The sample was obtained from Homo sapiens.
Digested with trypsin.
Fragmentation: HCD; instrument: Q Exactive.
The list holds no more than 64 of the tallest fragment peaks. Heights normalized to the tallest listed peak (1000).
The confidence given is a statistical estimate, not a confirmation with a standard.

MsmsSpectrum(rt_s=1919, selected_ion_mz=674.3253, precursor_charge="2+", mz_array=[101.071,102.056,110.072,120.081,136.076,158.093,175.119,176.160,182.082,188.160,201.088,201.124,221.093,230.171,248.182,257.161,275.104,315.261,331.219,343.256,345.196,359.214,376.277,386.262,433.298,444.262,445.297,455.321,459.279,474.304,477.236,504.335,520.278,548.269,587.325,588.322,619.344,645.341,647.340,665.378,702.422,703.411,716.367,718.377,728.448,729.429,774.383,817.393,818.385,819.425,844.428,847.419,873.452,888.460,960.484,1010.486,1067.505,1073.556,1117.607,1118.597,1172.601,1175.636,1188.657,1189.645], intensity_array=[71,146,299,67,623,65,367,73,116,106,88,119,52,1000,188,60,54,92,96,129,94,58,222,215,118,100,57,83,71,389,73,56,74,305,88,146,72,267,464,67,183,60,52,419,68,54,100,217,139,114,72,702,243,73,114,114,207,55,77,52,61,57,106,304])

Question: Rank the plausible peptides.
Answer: [TMT6plex]-SC[Carbamidomethyl]AVAEYGVY
Estimated confidence: high

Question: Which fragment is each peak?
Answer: 182.082 is y1, 477.236 is b2, 548.269 is b3, 647.340 is b4, 718.377 is b5, 847.419 is b6, 1010.486 is b7, 1067.505 is b8, 520.278 is a3, 619.344 is a4, 819.425 is a6, 102.056 is imm(E), 136.076 is imm(Y), 230.171 is whole tag

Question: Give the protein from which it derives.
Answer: Haptoglobin (HP, P00738), residues 380 to 389 (not unique: other genes encoding it, 1).